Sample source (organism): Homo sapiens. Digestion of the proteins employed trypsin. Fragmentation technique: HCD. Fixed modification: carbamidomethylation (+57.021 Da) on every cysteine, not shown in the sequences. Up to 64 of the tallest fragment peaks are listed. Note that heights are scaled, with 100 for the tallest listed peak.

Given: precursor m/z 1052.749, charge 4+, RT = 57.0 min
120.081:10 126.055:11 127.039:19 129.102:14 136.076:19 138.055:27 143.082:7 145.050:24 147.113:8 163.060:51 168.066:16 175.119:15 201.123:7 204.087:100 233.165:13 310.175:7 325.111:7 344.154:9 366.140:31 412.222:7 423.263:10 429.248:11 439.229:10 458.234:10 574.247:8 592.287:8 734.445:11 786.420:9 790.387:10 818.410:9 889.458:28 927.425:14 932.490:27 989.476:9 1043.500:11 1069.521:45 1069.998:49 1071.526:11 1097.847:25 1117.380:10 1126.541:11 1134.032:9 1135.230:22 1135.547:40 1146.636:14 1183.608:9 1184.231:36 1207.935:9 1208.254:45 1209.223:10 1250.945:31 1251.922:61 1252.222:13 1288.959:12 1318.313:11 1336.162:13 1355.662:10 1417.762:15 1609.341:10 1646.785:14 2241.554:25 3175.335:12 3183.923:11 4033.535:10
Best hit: AANSLEAFIFETQDKLYQPEYQ(deam)EVSTEEQREEISGK (tentative); alternatively AANSLEAFIFETQDKLYQPEYQEVSTEEQ(deam)REEISGK (speculative); alternatively AANSLEAFIFETQDKLYQ(deam)PEYQEVSTEEQREEISGK (speculative)
Protein match: Hypoxia up-regulated protein 1 (HYOU1, Q9Y4L1); Position in protein: 739-774; Organism: Homo sapiens; Neutral mass: 4206.967 Da
Assignments, assuming the first:
120.081 10 immonium F
126.055 11 none
127.039 19 none
129.102 14 y1-H2O
136.076 19 immonium Y
138.055 27 none
143.082 7 b2
145.050 24 none
147.113 8 y1
163.060 51 none
168.066 16 none
175.119 15 none
201.123 7 none
204.087 100 none
233.165 13 none
310.175 7 none
325.111 7 none
344.154 9 b4
366.140 31 none
412.222 7 none
423.263 10 none
429.248 11 none
439.229 10 b5-H2O
458.234 10 none
574.247 8 none
592.287 8 none
734.445 11 none
786.420 9 none
790.387 10 none
818.410 9 none
889.458 28 none
927.425 14 none
932.490 27 none
989.476 9 none
1043.500 11 none
1069.521 45 none
1069.998 49 y18++
1071.526 11 none
1097.847 25 y27+++
1117.380 10 none
1126.541 11 none
1134.032 9 y19++
1135.230 22 none
1135.547 40 y28+++
1146.636 14 none
1183.608 9 none
1184.231 36 none
1207.935 9 none
1208.254 45 y30+++
1209.223 10 none
1250.945 31 none
1251.922 61 none
1252.222 13 none
1288.959 12 y32+++
1318.313 11 none
1336.162 13 y22++
1355.662 10 none
1417.762 15 none
1609.341 10 none
1646.785 14 none
2241.554 25 none
3175.335 12 none
3183.923 11 none
4033.535 10 none